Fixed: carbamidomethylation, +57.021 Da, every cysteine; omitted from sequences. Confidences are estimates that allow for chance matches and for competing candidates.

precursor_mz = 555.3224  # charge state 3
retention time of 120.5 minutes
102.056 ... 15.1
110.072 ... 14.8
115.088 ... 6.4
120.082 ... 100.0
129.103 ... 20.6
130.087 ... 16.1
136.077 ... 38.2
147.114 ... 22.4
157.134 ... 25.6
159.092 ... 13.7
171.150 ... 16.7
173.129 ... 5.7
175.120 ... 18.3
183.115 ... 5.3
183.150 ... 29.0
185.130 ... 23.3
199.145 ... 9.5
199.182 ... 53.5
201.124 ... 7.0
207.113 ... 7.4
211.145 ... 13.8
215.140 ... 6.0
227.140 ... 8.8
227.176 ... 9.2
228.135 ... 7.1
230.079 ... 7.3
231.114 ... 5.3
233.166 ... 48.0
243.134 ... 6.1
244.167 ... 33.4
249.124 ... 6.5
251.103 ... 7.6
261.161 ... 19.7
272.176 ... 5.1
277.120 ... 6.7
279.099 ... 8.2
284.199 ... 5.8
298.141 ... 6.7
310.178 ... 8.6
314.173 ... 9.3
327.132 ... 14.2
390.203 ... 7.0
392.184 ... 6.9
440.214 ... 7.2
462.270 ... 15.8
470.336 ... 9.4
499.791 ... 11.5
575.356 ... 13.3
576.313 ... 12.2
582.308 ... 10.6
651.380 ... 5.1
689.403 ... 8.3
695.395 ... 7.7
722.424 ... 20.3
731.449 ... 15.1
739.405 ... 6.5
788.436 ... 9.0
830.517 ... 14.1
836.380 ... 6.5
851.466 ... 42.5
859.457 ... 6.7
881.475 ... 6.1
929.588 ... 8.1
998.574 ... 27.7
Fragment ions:
mz,ion
147.114,y1
310.178,y2
651.380,y5
788.436,y6
998.574,y8
499.791,y8++
227.176,b2
284.199,b3
129.103,y1-H2O
130.087,y1-NH3
199.182,a2
228.135,int. IGG
230.079,int. GGD
327.132,int. GGDP
392.184,int. DIY
689.403,int. PLHLDI
110.072,imm H
136.077,imm Y
Candidates:
1) LIGGDPLPLHLDIYK (prob. 99%)
Modifications: none
Elemental formula: C79H126N18O21
Error: +6.5 ppm
Explained intensity: 30%
Cleavages seen: 7 of 14
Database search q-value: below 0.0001

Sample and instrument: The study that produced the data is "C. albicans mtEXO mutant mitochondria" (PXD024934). Sample species: Candida albicans. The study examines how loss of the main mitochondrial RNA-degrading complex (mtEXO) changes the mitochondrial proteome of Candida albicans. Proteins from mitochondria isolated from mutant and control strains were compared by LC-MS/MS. Isolated mitochondria; filter-aided sample preparation with trypsin digestion on 30 kDa spin filters; LC-MS/MS on an LTQ Orbitrap Elite. Sample details: material: isolated mitochondria; extract: FASP trypsin digest. The peptides come from proteins digested with trypsin. Mass spectrometer LTQ Orbitrap Elite, fragmentation HCD.